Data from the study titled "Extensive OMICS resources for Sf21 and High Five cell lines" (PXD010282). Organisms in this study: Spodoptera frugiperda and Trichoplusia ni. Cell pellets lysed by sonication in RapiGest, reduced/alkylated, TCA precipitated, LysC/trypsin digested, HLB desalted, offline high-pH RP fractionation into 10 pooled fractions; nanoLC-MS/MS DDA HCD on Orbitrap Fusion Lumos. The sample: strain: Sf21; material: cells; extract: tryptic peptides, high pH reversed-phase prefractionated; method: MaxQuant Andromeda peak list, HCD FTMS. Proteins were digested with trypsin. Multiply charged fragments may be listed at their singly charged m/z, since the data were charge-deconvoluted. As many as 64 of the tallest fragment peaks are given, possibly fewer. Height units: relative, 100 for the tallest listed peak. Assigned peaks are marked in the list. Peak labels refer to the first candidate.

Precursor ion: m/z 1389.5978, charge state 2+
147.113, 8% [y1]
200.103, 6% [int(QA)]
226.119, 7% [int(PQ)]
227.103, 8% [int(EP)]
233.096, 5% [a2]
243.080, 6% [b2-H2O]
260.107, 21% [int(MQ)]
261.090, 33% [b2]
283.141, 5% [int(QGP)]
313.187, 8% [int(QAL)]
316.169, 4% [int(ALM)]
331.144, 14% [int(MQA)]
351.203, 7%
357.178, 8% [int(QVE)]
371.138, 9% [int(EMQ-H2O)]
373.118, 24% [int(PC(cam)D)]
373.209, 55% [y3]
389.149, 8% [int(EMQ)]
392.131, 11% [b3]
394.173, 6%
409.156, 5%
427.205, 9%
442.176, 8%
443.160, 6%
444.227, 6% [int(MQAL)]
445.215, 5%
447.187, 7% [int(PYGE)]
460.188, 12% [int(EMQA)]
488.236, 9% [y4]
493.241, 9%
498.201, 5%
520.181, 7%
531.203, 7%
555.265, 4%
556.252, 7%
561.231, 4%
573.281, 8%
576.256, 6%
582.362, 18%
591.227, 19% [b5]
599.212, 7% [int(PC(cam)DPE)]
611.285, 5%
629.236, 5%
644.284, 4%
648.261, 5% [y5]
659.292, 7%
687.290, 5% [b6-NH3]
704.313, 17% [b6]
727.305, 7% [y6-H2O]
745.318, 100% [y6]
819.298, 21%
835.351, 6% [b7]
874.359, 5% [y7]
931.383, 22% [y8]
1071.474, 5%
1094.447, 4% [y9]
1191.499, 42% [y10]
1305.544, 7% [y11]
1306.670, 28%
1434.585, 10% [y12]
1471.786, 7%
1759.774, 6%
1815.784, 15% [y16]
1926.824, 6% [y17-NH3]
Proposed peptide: MEMQALMQGPQVENPYGEPC(cam)DPEK
Certainty: confident
Molecular formula: C116H180N30O41S4
Theoretical neutral mass: 2777.1805 Da
Backbone bonds with an ion: 17 of 23
From protein: Cleavage stimulation factor subunit 2 isoform X1 (LOC118269632, A0A9R0ECX8)
Organism: Spodoptera frugiperda
Measured neutral mass: 2777.181 Da